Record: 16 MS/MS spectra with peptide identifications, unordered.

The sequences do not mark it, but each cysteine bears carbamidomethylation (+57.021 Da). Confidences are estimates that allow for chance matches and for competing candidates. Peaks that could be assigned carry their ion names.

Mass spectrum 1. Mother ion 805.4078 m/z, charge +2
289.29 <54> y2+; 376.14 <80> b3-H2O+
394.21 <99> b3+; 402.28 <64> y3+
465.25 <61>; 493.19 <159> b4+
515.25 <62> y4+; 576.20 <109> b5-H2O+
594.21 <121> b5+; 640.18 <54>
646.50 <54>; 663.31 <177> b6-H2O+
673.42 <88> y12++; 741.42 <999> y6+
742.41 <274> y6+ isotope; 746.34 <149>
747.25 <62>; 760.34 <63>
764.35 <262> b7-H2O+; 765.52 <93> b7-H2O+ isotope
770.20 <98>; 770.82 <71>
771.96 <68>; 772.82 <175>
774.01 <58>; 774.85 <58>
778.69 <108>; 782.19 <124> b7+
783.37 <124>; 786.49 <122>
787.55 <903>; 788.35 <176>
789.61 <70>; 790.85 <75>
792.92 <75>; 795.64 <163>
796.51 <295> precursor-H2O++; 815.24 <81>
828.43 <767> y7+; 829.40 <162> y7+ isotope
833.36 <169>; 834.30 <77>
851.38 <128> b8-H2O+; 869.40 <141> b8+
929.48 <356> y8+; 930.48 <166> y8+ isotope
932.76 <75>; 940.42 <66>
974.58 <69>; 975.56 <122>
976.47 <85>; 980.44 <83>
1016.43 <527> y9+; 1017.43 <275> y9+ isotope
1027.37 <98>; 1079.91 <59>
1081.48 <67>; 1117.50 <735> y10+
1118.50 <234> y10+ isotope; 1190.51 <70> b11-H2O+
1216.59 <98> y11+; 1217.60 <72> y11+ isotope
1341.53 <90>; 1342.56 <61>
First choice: YTEVTSTSPELLNR
Estimated confidence: secure
Molecular formula: C69H112N18O26; Cleavages seen: 10 of 13; Order not shown by the fragments: Y1-T2, P9-E10, N13-R14

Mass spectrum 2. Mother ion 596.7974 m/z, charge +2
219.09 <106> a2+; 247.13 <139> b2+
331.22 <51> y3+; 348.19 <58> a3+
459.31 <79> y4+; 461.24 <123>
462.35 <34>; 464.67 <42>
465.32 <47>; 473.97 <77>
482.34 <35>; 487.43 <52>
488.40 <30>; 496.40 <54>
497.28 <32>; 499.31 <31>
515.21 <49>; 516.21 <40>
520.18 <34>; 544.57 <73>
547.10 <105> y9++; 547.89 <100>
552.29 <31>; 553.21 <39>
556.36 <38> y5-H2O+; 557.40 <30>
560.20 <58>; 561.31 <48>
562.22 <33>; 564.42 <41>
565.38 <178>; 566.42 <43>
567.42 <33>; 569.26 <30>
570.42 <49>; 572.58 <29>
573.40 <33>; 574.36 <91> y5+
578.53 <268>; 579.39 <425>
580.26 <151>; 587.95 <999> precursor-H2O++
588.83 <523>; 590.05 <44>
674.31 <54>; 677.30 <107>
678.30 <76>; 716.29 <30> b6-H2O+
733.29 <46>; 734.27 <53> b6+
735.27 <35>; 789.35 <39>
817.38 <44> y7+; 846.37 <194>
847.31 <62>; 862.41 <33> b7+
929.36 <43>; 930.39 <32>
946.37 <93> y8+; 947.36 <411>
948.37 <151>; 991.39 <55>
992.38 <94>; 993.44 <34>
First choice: VFEQDDKPSK
Estimated confidence: secure
Molecular formula: C52H81N13O19; Cleavages seen: 6 of 9; Order not shown by the fragments: Q4-D5, P8-K10

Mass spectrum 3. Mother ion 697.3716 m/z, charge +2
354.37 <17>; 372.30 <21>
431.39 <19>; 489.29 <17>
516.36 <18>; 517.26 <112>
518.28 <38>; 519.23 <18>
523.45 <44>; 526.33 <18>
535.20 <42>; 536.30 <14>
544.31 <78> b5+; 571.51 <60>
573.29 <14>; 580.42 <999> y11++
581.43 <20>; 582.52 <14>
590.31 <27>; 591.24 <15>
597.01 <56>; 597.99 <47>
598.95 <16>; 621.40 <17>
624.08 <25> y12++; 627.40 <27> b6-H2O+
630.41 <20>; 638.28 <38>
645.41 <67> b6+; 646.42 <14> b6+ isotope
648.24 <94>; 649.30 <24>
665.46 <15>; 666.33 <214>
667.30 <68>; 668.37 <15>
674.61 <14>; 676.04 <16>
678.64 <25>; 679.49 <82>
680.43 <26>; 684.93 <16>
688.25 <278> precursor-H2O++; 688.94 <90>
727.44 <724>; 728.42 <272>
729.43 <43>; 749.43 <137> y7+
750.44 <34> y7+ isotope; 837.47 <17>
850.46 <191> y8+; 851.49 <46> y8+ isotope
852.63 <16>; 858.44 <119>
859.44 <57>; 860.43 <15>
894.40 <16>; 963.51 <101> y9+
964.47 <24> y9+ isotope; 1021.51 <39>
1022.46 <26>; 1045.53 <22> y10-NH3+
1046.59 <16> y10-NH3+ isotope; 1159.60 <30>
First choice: FSPVLTPFSAEAK
Estimated confidence: probable
Molecular formula: C66H100N14O19; Cleavages seen: 5 of 12; Order not shown by the fragments: P3-V4, P7-K13

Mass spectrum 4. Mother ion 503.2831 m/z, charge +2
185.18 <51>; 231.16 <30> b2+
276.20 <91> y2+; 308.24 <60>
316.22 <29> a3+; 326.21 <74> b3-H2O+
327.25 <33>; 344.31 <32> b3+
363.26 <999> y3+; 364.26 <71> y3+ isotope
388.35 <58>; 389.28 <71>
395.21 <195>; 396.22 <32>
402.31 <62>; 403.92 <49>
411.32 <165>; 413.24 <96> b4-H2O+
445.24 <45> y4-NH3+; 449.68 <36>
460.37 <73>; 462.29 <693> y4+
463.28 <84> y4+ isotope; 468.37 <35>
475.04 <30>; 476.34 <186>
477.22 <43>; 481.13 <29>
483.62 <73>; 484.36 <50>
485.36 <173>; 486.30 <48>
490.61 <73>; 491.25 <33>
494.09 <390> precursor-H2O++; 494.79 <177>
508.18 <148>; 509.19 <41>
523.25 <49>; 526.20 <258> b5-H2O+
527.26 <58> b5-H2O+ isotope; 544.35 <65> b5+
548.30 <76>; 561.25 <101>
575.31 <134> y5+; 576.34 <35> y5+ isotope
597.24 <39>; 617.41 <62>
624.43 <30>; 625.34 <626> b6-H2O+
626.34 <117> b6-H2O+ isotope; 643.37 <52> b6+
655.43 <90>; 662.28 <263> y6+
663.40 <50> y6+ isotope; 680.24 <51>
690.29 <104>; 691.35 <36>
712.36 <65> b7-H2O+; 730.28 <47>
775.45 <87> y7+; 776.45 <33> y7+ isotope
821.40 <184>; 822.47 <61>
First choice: ETISLVSTR
Estimated confidence: secure
Molecular formula: C42H76N12O16; Cleavages seen: 6 of 8; Order not shown by the fragments: E1-T2, T8-R9

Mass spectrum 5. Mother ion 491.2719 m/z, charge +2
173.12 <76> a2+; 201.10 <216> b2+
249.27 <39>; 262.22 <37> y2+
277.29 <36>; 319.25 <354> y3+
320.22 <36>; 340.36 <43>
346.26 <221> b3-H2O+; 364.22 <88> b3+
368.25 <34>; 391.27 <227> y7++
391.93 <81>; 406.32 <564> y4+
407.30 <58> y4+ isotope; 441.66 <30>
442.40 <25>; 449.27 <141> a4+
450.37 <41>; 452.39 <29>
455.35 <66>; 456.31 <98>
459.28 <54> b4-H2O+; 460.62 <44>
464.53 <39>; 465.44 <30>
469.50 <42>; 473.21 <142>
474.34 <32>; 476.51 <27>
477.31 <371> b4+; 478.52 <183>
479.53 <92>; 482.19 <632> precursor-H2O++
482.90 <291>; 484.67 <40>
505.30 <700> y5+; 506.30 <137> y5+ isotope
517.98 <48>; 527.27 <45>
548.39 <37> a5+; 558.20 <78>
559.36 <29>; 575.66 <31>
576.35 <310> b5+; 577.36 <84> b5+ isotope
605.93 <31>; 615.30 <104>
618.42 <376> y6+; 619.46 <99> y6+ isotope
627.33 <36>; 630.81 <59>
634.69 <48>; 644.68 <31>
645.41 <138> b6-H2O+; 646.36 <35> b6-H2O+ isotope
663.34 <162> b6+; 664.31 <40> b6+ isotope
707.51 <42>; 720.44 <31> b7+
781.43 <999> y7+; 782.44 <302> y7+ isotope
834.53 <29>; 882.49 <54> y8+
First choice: VTYIVSGSR
Estimated confidence: secure
Molecular formula: C43H72N12O14; Cleavages seen: 7 of 8; Order not shown by the fragments: S8-R9

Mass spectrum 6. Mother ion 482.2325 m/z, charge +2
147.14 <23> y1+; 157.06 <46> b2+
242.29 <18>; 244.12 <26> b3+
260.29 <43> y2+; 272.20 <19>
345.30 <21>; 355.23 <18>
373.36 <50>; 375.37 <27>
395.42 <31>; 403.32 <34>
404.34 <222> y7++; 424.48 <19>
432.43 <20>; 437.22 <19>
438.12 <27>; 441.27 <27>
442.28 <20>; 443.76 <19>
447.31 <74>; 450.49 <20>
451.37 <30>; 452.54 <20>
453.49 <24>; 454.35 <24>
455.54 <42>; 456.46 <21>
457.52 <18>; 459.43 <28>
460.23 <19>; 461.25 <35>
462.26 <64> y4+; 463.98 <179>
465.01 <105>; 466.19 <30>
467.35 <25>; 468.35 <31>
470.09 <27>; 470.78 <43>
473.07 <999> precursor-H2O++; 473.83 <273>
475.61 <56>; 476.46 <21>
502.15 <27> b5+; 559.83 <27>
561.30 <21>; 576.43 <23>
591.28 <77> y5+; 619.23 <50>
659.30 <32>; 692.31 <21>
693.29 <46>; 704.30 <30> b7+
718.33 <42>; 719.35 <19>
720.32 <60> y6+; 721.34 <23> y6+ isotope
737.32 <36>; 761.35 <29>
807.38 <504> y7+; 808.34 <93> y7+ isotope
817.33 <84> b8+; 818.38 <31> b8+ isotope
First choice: GVSEESDIK
Estimated confidence: probable
Molecular formula: C39H66N10O18; Cleavages seen: 6 of 8; Order not shown by the fragments: G1-V2, S6-D7

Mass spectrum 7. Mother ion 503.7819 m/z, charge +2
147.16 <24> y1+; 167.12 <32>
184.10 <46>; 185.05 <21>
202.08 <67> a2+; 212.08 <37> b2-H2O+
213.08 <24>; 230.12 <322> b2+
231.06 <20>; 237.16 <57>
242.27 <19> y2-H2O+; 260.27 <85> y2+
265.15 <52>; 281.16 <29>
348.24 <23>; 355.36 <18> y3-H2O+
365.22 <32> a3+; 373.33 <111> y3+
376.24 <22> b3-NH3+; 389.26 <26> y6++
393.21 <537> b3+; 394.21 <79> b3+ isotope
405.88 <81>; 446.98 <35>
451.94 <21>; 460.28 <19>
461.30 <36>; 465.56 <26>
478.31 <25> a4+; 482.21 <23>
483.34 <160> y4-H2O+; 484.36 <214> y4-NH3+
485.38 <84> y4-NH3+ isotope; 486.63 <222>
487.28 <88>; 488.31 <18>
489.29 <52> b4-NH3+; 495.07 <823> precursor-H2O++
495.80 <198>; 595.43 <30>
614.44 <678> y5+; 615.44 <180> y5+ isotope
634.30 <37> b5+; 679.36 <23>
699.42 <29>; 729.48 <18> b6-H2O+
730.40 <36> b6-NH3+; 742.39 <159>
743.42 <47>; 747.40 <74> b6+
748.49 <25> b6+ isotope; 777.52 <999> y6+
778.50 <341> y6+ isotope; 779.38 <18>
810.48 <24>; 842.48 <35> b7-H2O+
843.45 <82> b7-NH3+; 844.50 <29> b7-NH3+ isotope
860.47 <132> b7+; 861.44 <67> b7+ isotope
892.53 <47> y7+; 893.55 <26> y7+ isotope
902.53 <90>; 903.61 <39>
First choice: NDYIQILK
Estimated confidence: secure
Molecular formula: C46H75N11O14; Cleavages seen: 6 of 7; Order not shown by the fragments: I4-Q5

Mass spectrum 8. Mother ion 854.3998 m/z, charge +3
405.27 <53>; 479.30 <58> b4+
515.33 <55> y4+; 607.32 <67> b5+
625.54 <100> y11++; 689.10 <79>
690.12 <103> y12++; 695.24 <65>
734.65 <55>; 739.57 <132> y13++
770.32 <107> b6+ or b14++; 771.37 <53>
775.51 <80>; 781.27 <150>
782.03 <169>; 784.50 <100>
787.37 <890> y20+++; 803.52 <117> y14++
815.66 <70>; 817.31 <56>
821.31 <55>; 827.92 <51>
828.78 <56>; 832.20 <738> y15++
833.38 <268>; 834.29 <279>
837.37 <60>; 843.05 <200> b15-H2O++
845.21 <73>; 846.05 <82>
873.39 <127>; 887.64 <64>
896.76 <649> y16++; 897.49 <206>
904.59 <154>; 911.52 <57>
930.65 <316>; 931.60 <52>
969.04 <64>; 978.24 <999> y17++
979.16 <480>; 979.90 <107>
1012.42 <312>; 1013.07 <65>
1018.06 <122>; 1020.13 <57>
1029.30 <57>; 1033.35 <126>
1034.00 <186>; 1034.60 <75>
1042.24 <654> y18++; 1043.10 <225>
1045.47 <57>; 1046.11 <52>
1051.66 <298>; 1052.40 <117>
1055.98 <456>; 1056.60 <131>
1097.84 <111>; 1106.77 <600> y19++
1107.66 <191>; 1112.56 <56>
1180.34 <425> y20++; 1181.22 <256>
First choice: TTFEQYEGQVEAGVYESKPQDR
Estimated confidence: secure
Molecular formula: C111H165N29O41; Cleavages seen: 11 of 21; Order not shown by the fragments: A12-K18, P19-R22

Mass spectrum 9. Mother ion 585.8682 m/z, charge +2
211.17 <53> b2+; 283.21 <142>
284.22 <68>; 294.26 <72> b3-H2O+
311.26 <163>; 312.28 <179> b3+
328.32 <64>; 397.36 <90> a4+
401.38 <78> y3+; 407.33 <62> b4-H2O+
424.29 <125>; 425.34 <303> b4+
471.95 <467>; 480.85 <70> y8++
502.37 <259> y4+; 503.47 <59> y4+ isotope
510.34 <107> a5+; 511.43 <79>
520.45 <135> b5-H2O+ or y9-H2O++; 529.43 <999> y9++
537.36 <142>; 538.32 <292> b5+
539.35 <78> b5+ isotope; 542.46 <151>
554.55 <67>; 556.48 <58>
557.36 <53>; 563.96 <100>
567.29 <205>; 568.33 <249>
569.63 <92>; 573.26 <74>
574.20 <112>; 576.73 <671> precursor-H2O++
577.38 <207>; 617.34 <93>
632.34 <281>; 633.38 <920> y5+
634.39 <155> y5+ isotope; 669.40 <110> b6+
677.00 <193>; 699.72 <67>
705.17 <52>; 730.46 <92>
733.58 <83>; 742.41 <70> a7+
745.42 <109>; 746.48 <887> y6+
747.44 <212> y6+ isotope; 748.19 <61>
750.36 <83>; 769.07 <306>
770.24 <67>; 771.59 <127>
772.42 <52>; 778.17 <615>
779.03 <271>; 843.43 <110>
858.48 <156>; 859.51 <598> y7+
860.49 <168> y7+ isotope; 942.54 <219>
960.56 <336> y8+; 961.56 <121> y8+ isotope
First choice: LPTLLMTIIR
Estimated confidence: secure
Molecular formula: C54H99N13O13S; Cleavages seen: 7 of 9; Order not shown by the fragments: I8-R10

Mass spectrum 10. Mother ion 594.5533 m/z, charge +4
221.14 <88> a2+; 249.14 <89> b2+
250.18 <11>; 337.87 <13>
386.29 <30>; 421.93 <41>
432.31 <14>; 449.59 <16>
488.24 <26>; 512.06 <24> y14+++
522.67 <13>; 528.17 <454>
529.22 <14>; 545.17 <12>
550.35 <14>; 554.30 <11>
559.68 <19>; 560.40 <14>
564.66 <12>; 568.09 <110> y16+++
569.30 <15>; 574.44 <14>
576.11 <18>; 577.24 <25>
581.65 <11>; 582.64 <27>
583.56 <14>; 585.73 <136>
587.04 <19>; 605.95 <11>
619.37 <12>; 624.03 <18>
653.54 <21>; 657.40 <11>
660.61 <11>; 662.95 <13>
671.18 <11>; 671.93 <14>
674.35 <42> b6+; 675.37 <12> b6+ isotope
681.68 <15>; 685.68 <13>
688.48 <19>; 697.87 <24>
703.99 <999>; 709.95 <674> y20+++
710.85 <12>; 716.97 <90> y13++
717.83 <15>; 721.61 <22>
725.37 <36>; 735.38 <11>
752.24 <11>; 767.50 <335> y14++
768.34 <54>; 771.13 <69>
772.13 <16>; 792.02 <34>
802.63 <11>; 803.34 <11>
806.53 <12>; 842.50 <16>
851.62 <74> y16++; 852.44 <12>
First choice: TFPTINPATGEVICQVAEGDKK
Estimated confidence: probable
Molecular formula: C103H167N27O35S; Cleavages seen: 4 of 21; Order not shown by the fragments: T1-F2, P3-N6, P7-A8, G10-K22

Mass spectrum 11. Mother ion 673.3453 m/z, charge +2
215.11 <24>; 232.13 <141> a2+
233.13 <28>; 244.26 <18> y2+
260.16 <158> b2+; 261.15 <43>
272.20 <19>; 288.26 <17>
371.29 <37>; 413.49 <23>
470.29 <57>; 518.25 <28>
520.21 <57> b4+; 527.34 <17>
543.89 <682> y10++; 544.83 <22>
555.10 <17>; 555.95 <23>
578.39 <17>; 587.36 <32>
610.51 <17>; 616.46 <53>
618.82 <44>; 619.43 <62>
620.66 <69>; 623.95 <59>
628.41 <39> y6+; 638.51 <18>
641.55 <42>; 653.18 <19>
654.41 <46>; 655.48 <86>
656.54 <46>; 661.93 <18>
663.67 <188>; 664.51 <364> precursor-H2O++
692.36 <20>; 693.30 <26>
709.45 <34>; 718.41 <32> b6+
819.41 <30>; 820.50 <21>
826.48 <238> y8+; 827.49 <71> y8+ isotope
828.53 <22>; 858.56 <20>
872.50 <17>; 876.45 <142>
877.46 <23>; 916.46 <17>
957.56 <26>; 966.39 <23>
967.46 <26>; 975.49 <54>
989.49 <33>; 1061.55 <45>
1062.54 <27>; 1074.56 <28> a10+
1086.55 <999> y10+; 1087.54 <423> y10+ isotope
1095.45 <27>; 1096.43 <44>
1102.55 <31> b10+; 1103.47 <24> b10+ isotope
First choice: CVPYPTGDVLPK
Estimated confidence: probable
Molecular formula: C61H96N14O18S; Cleavages seen: 4 of 11; Order not shown by the fragments: C1-V2, P3-Y4, P5-T6, G7-L10, P11-K12

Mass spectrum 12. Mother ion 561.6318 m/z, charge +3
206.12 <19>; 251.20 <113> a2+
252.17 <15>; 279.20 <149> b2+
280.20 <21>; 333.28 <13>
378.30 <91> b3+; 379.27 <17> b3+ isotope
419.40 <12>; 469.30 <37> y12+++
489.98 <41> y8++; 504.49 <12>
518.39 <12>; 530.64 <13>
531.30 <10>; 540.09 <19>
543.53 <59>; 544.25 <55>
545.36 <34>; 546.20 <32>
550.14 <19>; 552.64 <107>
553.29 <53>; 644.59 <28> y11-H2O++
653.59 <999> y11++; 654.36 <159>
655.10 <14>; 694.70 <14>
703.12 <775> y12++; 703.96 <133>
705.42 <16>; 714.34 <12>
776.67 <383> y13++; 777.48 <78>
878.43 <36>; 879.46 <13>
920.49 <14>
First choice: MFVPTETKVEFINK
Estimated confidence: probable
Molecular formula: C78H123N17O22S; Cleavages seen: 4 of 13; Order not shown by the fragments: P4-E6, T7-K14

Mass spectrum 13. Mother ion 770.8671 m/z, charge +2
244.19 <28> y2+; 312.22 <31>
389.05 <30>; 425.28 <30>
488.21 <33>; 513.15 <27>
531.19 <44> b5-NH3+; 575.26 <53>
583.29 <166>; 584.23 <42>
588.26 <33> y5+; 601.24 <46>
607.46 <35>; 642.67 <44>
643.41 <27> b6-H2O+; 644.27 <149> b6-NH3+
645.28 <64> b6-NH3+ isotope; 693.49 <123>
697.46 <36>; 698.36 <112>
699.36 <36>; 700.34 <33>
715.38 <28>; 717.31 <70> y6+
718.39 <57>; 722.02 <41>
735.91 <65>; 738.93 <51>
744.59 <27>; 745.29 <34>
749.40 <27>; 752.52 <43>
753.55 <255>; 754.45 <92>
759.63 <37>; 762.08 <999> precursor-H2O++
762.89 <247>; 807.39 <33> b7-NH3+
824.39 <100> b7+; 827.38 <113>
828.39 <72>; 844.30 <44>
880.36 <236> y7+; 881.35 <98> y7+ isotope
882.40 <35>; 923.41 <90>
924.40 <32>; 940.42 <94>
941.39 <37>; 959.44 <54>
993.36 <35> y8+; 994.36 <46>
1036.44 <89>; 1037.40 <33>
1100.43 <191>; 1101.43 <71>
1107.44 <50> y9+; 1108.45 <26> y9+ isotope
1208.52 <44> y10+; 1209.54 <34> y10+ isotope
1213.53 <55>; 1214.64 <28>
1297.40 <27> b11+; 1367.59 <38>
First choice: QGFTNIYENTEPK
Estimated confidence: secure
Molecular formula: C68H101N17O24; Cleavages seen: 7 of 12; Order not shown by the fragments: Q1-F3, N9-E11, P12-K13

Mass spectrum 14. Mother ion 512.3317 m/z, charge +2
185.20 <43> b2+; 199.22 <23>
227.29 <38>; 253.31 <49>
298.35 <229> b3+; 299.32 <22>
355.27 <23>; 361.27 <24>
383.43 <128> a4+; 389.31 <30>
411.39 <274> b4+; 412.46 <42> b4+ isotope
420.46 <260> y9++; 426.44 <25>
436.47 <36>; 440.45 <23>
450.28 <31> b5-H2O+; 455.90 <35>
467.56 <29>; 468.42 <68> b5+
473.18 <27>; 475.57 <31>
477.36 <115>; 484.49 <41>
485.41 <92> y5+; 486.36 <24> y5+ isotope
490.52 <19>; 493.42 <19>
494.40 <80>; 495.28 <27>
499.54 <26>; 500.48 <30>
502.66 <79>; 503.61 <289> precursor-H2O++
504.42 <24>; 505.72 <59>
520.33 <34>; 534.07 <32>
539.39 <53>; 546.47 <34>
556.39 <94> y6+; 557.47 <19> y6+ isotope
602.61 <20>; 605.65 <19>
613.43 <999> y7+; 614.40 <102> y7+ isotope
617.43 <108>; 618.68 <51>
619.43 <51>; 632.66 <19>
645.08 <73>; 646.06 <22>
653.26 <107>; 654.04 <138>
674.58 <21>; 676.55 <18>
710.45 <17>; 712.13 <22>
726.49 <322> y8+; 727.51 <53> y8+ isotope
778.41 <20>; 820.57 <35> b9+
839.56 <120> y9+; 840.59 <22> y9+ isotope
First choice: LAILGAPLAGK
Estimated confidence: secure
Molecular formula: C48H86N12O12; Cleavages seen: 6 of 10; Order not shown by the fragments: L1-A2, P7-A9, G10-K11

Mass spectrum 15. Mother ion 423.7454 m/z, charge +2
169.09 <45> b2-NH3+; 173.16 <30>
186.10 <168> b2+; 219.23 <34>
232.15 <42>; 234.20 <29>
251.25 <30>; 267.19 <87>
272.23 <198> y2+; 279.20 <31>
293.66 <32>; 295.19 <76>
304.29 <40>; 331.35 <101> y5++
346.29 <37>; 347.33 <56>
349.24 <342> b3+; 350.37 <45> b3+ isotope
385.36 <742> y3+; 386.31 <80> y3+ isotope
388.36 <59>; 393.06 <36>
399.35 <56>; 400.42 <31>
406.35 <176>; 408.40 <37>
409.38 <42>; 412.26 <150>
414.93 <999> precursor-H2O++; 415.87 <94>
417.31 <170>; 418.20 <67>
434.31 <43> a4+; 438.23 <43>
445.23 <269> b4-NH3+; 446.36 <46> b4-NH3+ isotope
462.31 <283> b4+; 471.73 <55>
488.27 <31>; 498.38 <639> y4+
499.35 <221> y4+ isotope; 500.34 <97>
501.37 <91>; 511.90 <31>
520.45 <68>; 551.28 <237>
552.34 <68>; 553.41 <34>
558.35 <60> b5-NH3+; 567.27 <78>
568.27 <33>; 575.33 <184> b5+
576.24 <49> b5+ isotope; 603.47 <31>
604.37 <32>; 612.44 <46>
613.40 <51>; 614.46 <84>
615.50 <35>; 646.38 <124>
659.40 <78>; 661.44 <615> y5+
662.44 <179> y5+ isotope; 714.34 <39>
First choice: ANYILPR
Estimated confidence: secure
Molecular formula: C39H63N11O10; Cleavages seen: 4 of 6; Order not shown by the fragments: A1-N2, P6-R7

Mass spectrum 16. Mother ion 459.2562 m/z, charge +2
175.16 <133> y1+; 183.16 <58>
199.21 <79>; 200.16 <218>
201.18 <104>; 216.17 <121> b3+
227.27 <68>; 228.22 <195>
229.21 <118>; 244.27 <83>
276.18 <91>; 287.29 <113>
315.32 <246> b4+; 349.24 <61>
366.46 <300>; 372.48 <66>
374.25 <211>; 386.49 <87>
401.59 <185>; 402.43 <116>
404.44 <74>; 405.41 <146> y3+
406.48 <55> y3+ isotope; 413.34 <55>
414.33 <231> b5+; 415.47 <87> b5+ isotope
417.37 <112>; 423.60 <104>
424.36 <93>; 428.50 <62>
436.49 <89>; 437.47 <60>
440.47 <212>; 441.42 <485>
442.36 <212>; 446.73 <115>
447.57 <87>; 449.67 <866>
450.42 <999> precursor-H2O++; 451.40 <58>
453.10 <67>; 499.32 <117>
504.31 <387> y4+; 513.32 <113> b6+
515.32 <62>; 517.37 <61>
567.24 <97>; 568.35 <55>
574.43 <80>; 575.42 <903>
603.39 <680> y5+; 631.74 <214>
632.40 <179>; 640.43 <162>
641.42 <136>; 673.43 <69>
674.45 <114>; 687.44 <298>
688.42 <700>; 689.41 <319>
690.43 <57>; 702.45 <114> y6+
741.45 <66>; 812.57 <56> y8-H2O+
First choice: SGAVVVTER
Estimated confidence: secure
Molecular formula: C38H68N12O14; Cleavages seen: 5 of 8; Order not shown by the fragments: S1-A3, T7-E8

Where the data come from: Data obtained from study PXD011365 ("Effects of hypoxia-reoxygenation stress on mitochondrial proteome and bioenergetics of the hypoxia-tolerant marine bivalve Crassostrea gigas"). The sample under study is from Magallana gigas. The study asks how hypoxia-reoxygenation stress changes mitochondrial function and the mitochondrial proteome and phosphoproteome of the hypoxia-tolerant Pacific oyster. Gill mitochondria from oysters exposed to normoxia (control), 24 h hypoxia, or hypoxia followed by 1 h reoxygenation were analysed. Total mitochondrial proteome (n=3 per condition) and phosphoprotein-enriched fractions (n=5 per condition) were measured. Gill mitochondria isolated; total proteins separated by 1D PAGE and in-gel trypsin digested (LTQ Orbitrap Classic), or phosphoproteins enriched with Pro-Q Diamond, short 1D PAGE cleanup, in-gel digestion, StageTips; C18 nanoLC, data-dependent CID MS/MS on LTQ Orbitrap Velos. Enzymatic digestion was performed using trypsin. Low-resolution MS/MS; allow 0.5 m/z on fragment masses.